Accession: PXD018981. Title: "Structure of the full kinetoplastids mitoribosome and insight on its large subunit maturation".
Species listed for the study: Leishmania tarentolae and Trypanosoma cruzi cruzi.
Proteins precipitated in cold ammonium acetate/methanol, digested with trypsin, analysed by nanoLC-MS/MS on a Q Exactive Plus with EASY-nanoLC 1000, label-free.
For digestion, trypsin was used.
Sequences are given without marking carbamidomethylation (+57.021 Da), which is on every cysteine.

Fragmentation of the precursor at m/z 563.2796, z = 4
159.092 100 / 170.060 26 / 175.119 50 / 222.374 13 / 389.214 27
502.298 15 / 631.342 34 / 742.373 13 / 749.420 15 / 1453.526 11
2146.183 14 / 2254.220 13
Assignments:
175.119  y1
389.214  y3
502.298  y4
631.342  y5
742.373  y6-NH3
159.092  immonium W
Top candidate: EAKLFDRCDGLWQELVDR - 60%